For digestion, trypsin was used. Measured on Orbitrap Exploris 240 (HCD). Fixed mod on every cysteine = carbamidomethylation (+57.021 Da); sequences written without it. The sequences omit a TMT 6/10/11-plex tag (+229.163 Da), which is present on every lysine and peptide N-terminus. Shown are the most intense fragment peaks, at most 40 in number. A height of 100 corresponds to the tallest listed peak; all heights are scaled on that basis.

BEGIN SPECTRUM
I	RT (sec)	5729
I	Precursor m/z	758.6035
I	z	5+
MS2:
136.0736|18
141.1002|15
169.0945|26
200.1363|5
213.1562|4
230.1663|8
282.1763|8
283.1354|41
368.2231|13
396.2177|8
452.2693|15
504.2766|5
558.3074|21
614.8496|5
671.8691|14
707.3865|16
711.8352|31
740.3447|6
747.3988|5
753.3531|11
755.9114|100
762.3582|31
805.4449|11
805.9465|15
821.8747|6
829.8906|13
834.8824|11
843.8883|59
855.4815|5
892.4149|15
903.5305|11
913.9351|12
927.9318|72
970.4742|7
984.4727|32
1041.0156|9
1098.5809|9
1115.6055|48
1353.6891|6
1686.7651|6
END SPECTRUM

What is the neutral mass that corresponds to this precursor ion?
Taking the proton mass 1.00728 off the m/z and then multiplying by 5 gives 3787.981 Da.

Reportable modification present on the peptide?
No, there is none to report.

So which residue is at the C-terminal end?
It is arginine (R).

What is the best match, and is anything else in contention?
#1 INERYELCDTYPALLVVPANIPDEELKR [0.99]

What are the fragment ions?
y11 2+	755.9114
b13 2+	927.9318
b11 2+	843.8883
y7	1115.6055
PAN internal	283.1354
b14 2+	984.4727
b9 2+	711.8352
b10 2+	762.3582
PA internal	169.0945
y7 2+	558.3074
immonium Y	136.0736
y10 2+	707.3865
y12 2+ 13C	805.9465
y5 2+	452.2693
b12 2+	892.4149
PA-CO internal	141.1002
y9 2+	671.8691
y12 2+	805.4449
b11-H2O 2+	834.8824
b10-H2O 2+	753.3531
y5	903.5305
y7-NH3	1098.5809
b15 2+	1041.0156
PANI internal	396.2177
PAL internal	282.1763
cleaved tag	230.1663
b11	1686.7651
y8 2+	614.8496
y11-NH3 2+	747.3988
y11 3+	504.2766
LV internal	213.1562

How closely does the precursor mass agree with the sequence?
Error -10.9 ppm vs. calculated m/z 758.6118.